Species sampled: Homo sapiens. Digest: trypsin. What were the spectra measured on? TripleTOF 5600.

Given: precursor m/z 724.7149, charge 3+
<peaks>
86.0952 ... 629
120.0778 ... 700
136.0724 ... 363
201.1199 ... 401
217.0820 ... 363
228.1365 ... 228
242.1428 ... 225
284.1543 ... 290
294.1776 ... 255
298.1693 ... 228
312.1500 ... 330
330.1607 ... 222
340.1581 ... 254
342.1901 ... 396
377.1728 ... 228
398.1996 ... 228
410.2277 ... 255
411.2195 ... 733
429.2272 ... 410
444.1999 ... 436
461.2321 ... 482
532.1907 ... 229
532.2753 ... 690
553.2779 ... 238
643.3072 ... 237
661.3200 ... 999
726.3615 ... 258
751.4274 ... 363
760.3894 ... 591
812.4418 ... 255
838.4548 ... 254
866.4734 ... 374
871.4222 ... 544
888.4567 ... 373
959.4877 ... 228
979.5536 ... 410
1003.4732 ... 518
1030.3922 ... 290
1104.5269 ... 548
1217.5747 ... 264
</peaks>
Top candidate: ESLVLQVSVLTDQVEAQGEK, secure, 99%
Calculated monoisotopic mass: 2171.1321 Da; Mass error: -4.3 ppm; Intensity explained: 56%; Bond coverage: 10 of 19; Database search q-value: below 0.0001; Species: Homo sapiens; Precursor neutral mass: 2171.123 Da
Peaks accounted for: 461.2321 [y4] | 532.2753 [y5] | 661.3200 [y6] | 760.3894 [y7] | 888.4567 [y8] | 1003.4732 [y9] | 1104.5269 [y10] | 217.0820 [b2] | 330.1607 [b3] | 429.2272 [b4] | 643.3072 [y6-H2O] | 871.4222 [y8-NH3] | 312.1500 [b3-H2O] | 411.2195 [b4-H2O] | 751.4274 [b7-H2O] | 838.4548 [b8-H2O] | 228.1365 [internal QV] | 86.0952 [immonium L/I]